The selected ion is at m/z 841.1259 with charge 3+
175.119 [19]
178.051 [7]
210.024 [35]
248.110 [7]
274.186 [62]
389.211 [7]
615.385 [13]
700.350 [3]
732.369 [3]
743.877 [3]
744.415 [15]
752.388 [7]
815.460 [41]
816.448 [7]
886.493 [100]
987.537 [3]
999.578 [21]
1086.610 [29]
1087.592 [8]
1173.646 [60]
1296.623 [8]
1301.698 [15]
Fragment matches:
175.119 → y1
248.110 → b2-H2O
274.186 → y2
389.211 → y3
615.385 → y5
744.415 → y6
752.388 → b14-H2O 2+
815.460 → y7
886.493 → y8
987.537 → b9-NH3
999.578 → y9
1086.610 → y10
1173.646 → y11
1301.698 → y12
Top candidate: QHKPVVMALNTQSSIAAELIDVR as its M+1 isotope (80%) or EHKPVVMALNTQSSIAAELIDVR (10%)
Another sequence also explains some of the peaks.

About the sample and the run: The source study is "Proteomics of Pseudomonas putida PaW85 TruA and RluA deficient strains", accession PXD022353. Organism(s): Pseudomonas putida KT2440. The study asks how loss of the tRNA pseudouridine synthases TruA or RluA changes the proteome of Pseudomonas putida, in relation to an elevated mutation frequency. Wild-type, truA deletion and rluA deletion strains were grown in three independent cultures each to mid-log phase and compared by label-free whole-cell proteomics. Enzyme: trypsin. The instrument in this experiment was LTQ Orbitrap XL.